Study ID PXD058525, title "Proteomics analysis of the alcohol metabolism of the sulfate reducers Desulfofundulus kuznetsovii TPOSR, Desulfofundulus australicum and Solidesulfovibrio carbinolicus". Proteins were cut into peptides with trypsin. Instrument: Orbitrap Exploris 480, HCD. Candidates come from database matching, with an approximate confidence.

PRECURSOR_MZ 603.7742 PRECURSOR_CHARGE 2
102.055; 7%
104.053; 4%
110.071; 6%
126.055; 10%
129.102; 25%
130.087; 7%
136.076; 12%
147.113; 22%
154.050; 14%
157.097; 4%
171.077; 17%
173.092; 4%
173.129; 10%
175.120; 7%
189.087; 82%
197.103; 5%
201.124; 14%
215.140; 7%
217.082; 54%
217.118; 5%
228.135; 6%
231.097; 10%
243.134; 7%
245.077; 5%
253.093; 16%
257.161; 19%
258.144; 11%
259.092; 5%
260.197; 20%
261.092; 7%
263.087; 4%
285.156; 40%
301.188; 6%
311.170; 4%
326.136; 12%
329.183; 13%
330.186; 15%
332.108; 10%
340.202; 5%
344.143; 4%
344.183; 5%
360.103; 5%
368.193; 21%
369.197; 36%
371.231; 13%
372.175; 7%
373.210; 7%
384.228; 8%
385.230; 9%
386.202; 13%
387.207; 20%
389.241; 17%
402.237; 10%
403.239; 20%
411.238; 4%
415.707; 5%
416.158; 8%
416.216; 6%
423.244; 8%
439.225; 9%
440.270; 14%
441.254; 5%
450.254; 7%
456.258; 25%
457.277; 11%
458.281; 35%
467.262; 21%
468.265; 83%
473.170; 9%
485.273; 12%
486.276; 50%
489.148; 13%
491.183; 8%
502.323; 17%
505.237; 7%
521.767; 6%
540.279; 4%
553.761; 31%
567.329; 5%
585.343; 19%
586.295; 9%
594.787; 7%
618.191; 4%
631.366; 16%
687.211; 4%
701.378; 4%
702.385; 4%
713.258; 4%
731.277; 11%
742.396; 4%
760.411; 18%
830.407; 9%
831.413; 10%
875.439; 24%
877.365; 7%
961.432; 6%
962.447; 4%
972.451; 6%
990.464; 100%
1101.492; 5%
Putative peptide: SEDDEEIEIK (prob. 0.99)
Chemical formula: C49H79N11O24
Intensity explained: 34%
Cleavages seen: 8 of 9
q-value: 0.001
Termini: one end was not made by the enzyme
What each peak is: 102.055 Imm-E | 129.102 y1-H2O | 130.087 y1-NH3 | 147.113 y1 | 189.087 a2 | 217.082 b2 | 260.197 y2 | 332.108 b3 | 360.103 int EDD | 371.231 y3-H2O | 372.175 int EEI | 389.241 y3 | 489.148 int EDDE | 502.323 y4 | 631.366 y5 | 687.211 b6-H2O | 742.396 y6-H2O | 760.411 y6 | 875.439 y7 | 972.451 y8-H2O | 990.464 y8 | 1101.492 y9-H2O